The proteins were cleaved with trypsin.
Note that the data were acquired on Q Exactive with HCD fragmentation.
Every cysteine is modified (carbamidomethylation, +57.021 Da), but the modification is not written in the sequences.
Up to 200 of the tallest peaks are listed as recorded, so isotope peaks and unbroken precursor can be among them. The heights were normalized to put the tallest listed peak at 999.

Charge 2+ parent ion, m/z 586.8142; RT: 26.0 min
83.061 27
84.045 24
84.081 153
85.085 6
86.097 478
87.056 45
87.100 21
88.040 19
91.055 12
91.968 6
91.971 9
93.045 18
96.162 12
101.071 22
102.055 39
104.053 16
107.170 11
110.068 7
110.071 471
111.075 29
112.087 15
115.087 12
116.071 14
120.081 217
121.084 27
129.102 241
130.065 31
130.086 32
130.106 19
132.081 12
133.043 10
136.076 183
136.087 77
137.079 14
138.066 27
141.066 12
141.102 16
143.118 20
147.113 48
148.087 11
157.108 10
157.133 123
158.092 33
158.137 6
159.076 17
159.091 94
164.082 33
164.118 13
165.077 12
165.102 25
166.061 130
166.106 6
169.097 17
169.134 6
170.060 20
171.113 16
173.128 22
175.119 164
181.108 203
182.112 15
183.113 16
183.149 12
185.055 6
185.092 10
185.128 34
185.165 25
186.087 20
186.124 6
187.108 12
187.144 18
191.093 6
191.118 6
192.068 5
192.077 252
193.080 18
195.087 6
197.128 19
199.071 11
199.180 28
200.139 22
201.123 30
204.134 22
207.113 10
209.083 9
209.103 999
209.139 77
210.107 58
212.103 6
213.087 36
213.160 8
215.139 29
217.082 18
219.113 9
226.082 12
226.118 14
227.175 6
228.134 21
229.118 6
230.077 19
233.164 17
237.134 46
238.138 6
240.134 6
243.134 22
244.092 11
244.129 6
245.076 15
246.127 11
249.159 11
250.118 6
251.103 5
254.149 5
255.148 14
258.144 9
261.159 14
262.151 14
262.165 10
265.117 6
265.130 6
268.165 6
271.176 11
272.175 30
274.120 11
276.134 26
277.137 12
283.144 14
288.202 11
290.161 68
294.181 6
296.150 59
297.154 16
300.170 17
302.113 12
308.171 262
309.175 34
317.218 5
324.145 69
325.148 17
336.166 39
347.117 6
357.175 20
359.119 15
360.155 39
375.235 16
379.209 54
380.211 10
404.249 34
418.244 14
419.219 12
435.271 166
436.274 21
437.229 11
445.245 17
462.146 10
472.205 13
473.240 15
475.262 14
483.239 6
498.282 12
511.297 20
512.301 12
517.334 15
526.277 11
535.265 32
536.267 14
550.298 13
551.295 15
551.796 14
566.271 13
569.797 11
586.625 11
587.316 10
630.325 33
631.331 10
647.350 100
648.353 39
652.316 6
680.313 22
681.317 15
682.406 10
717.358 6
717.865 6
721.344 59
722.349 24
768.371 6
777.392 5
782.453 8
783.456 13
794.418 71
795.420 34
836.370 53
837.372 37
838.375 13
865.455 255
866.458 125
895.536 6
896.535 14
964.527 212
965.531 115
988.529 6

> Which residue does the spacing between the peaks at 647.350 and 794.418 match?
A difference of 147.068 is observed; it matches phenylalanine (F), residue mass 147.068.

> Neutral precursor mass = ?
1171.614 Da, the result of (m/z minus 1.00728) times 2.

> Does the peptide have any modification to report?
No, there is none to report.

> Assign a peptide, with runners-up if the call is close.
AHVAFPDFLR
Confidence in the match: very strong, 99%
Close rivals: none

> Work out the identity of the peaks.
m/z 175.12: y1
m/z 288.20: y2
m/z 435.27: y3
m/z 550.30: y4
m/z 647.35: y5
m/z 794.42: y6
m/z 865.46: y7
m/z 964.53: y8
m/z 551.30: y9++
m/z 209.10: b2
m/z 308.17: b3
m/z 379.21: b4
m/z 526.28: b5
m/z 157.11: y1-H2O
m/z 158.09: y1-NH3
m/z 271.18: y2-NH3
m/z 418.24: y3-NH3
m/z 630.33: y5-NH3
m/z 777.39: y6-NH3
m/z 191.09: b2-H2O
m/z 290.16: b3-H2O
m/z 181.11: a2
m/z 498.28: a5
m/z 143.12: int. VA-CO
m/z 171.11: int. VA
m/z 185.09: int. PD-CO
m/z 191.12: int. AF-CO
m/z 209.14: int. HV-CO
m/z 213.09: int. PD
m/z 219.11: int. AF
m/z 233.16: int. FL-CO
m/z 237.13: int. HV
m/z 261.16: int. FL
m/z 360.16: int. FPD
m/z 473.24: int. PDFL
m/z 86.10: imm L/I
m/z 88.04: imm D
m/z 110.07: imm H
m/z 112.09: imm R-NH3
m/z 120.08: imm F
m/z 87.10: imm L/I 13C
m/z 111.08: imm H 13C
m/z 121.08: imm F 13C
m/z 182.11: a2 13C
m/z 210.11: b2 13C
m/z 238.14: int. HV 13C
m/z 309.18: b3 13C
m/z 380.21: b4 13C
m/z 436.27: y3 13C
m/z 551.80: y9++ 13C
m/z 631.33: y5-NH3 13C
m/z 648.35: y5 13C
m/z 795.42: y6 13C
m/z 866.46: y7 13C
m/z 965.53: y8 13C